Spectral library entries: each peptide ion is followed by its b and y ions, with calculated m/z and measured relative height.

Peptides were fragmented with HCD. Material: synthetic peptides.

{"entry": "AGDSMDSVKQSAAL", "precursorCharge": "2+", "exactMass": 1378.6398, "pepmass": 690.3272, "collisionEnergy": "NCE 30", "moz": [132.102,203.139,244.093,331.125,462.165,577.192,589.261,617.362,654.809,716.430,763.293,803.462,918.489,1049.530,1177.515], "rel_int": [60.01,100.00,36.01,40.99,22.00,15.00,18.01,40.99,15.00,20.00,22.00,33.01,49.00,14.00,45.00], "annotation": ["y1","y2","b3","b4","b5","b6","b12(2+)","y6","y13(2+)","y7","b8","y8","y9","y10","b12"]}

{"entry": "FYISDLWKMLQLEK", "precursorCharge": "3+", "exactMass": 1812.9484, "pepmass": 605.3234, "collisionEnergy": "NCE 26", "moz": [147.113,276.155,311.139,389.239,424.223,517.298,538.302,594.844,630.382,652.358,695.874,752.416,761.423,833.947,889.518,1075.597], "rel_int": [2.00,2.00,15.00,1.00,1.00,2.00,1.00,4.00,2.00,4.00,28.00,100.00,4.00,29.00,4.00,3.00], "annotation": ["y1","y2","b2","y3","b3","y4","y8(2+)","y9(2+)","y5","y10(2+)","y11(2+)","y12(2+)","y6","y13(2+)","y7","y8"]}

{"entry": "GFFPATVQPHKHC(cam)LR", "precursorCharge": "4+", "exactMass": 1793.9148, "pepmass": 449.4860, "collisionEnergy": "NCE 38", "moz": [175.119,205.097,288.203,293.150,357.197,359.191,425.727,448.234,449.218,474.253,585.293,587.817,638.341,673.859,674.352,713.388,850.446,947.499,1075.558], "rel_int": [49.00,26.00,12.00,10.00,5.00,6.00,29.00,26.00,10.00,87.99,85.01,12.00,22.00,31.01,20.00,64.01,23.00,100.00,13.00], "annotation": ["y1","b2","y2","y4(2+)","y5(2+)","y8(3+)","y6(2+)","y3","b4","y7(2+)","y4","y9(2+)","y10(2+)","y11(2+)","b12(2+)","y5","y6","y7","y8"]}

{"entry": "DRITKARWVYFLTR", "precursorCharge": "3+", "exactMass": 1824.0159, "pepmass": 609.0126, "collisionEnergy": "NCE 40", "moz": [175.119,272.135,276.167,343.203,389.251,421.254,486.267,514.293,536.319,563.828,570.819,606.338,614.362,645.359,670.385,685.399,699.382,718.893,720.909,775.436,777.451,798.451,984.530], "rel_int": [100.00,13.00,6.00,3.00,8.00,20.00,6.00,4.00,17.00,7.00,4.00,6.00,7.00,15.00,7.00,4.00,40.99,16.00,20.00,5.00,20.00,21.00,17.00], "annotation": ["y1","b2","y2","b6(2+)","y3","b7(2+)","b4","b8(2+)","y4","b9(2+)","y8(2+)","y9(2+)","b5","b10(2+)","y10(2+)","b6","y5","b11(2+)","y11(2+)","b12(2+)","y12(2+)","y6","y7"]}

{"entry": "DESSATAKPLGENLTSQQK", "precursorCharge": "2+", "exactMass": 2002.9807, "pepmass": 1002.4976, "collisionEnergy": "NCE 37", "moz": [245.077,275.171,332.109,490.178,490.262,591.226,591.310,704.394,818.437,887.411,1004.501,1117.585,1214.638,1342.733,1413.770,1514.817], "rel_int": [81.01,18.99,35.01,11.00,43.99,14.00,29.00,17.00,23.00,12.00,30.00,14.00,100.00,16.00,14.00,11.00], "annotation": ["b2","y2","b3","b5","y4","b6","y5","y6","y7","b9","y9","y10","y11","y12","y13","y14"]}

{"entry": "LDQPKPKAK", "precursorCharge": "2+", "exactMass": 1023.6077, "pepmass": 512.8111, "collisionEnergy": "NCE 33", "moz": [147.113,218.150,229.118,357.177,398.756,443.298,456.269,571.393,668.445,878.509,911.531], "rel_int": [26.00,14.00,18.01,14.00,11.00,60.99,21.00,9.00,100.00,5.00,16.00], "annotation": ["y1","y2","b2","b3","y7(2+)","y4","y8(2+)","y5","y6","b8","y8"]}

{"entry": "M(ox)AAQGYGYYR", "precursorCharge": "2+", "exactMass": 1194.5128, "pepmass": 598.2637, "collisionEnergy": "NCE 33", "moz": [175.119,219.080,290.117,338.182,418.175,475.197,501.246,558.267,721.330,778.352,906.410,977.448,1048.485], "rel_int": [12.00,85.99,41.99,9.00,4.00,1.00,6.00,38.99,21.00,100.00,81.01,79.00,18.01], "annotation": ["y1","b2","b3","y2","b4","b5","y3","y4","y5","y6","y7","y8","y9"]}

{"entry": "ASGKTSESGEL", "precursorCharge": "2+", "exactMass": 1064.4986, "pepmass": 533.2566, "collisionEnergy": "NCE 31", "moz": [132.102,159.076,261.145,318.166,344.193,374.677,403.188,405.198,445.241,454.222,467.709,532.273,661.315,748.347,805.369,907.437,934.411,994.469], "rel_int": [100.00,40.99,6.00,6.00,5.00,3.00,10.00,6.00,7.00,6.00,12.00,11.00,31.01,25.00,58.01,37.01,79.98,12.00], "annotation": ["y1","b2","y2","y3","b4","b8(2+)","b9(2+)","y4","b5","y9(2+)","b10(2+)","b6","b7","b8","b9","y9","b10","y10"]}

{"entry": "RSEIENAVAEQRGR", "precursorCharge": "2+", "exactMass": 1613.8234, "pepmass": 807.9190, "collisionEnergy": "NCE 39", "moz": [175.119,232.140,244.140,373.183,388.242,400.698,450.233,486.267,500.768,516.300,615.310,621.831,686.352,692.352,716.380,720.863,729.353,729.868,800.390,815.448,886.485,899.458,970.495,1000.528,1099.538,1129.571,1227.596,1242.655,1440.719,1458.729], "rel_int": [13.00,12.00,4.00,13.00,2.00,2.00,1.00,3.00,3.00,9.00,13.00,2.00,1.00,10.00,2.00,13.00,10.00,100.00,10.00,1.00,1.00,10.00,8.00,3.00,16.00,2.00,4.00,2.00,1.00,2.00], "annotation": ["y1","y2","b2","b3","y3","b7(2+)","b8(2+)","b4","y9(2+)","y4","b5","y11(2+)","y12(2+)","b12(2+)","y6","b13(2+)","b6","y13(2+)","b7","y7","y8","b8","b9","y9","b10","y10","b11","y11","b13","y13"]}

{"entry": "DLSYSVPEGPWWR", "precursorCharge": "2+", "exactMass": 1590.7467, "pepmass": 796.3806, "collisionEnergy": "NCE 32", "moz": [175.119,229.118,316.150,361.198,464.227,566.246,644.330,701.352,830.394,927.447,1026.516,1113.548,1276.611,1363.643], "rel_int": [10.00,10.00,9.00,1.00,3.00,2.00,2.00,18.99,2.00,100.00,10.00,18.01,5.00,4.00], "annotation": ["y1","b2","b3","y2","y7(2+)","b5","y4","y5","y6","y7","y8","y9","y10","y11"]}

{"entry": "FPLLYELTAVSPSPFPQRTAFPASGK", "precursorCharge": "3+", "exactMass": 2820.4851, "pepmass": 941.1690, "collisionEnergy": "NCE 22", "moz": [794.418,837.934,887.468,973.510,1094.573,1176.105], "rel_int": [50.00,100.00,100.00,50.00,50.00,100.00], "annotation": ["y15(2+)","y16(2+)","y17(2+)","y19(2+)","y21(2+)","y22(2+)"]}

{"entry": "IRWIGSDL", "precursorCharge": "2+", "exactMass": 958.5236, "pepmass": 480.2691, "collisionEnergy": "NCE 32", "moz": [132.102,247.129,270.192,456.272,569.356,626.377,713.409,828.436,846.447], "rel_int": [50.98,30.00,11.00,12.00,30.00,18.99,18.99,100.00,10.00], "annotation": ["y1","y2","b2","b3","b4","b5","b6","b7","y7"]}

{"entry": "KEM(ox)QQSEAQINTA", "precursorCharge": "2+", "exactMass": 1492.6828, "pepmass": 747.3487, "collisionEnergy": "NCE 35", "moz": [191.103,258.145,305.146,374.668,405.180,418.230,439.190,474.708,533.239,538.737,546.288,595.280,661.297,702.825,748.329,877.372,948.409,1076.468,1189.552,1303.595], "rel_int": [58.59,3.03,25.24,7.07,12.12,4.04,20.20,32.32,13.13,13.13,2.02,10.10,32.32,6.06,17.18,65.67,57.57,100.00,31.32,5.05], "annotation": ["y2","b2","y3","b6(2+)","b3","y4","b7(2+)","b8(2+)","b4","b9(2+)","y5","b10(2+)","b5","b12(2+)","b6","b7","b8","b9","b10","b11"]}

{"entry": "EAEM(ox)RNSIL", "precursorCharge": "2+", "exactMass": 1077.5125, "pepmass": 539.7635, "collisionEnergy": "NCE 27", "moz": [132.102,201.087,245.186,330.130,374.158,417.674,439.724,474.216,475.242,602.362,633.266,747.309,749.397,834.341,878.440,947.425,949.477], "rel_int": [61.67,18.33,25.00,3.33,3.33,53.32,5.00,11.66,3.33,15.00,5.00,15.00,25.00,100.00,38.33,39.99,5.00], "annotation": ["y1","b2","y2","b3","b6(2+)","b7(2+)","y7(2+)","b8(2+)","y8(2+)","y5","b5","b6","y6","b7","y7","b8","y8"]}